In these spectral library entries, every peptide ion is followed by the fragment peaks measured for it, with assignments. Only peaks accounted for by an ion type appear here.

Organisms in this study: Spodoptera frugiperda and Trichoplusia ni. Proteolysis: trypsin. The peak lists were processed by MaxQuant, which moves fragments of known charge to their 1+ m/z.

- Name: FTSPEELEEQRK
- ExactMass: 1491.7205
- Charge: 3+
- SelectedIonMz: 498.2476
| m/z | rel_int | ion |
| --- | --- | --- |
| 120.081 | 42 | imm. F |
| 157.097 | 5 | int SP-28 |
| 185.093 | 5 | int SP |
| 199.108 | 4 | int PE-28 |
| 221.129 | 19 | a2 |
| 227.103 | 8 | int PE |
| 231.113 | 10 | b2-18 |
| 249.124 | 6 | b2 |
| 296.125 | 3 | int SPE-18 |
| 314.135 | 4 | int SPE |
| 318.145 | 4 | b3-18 |
| 356.146 | 9 | int PEE |
| 431.273 | 8 | y3 |
| 443.178 | 6 | int SPEE |
| 469.232 | 3 | int PEEL |
| 560.316 | 11 | y4 |
| 570.289 | 3 | y9-18^2 |
| 689.358 | 23 | y5 |
| 802.442 | 23 | y6 |
| 913.475 | 5 | y7-18 |
| 914.454 | 4 | y7-17 |
| 931.485 | 31 | y7 |
| 1042.515 | 8 | y8-18 |
| 1060.529 | 31 | y8 |
| 1140.560 | 5 | y9-17 |
| 1157.581 | 100 | y9 |
| 1226.600 | 10 | y10-18 |
| 1244.613 | 55 | y10 |
| 1345.663 | 12 | y11 |
Estimated confidence: 0.99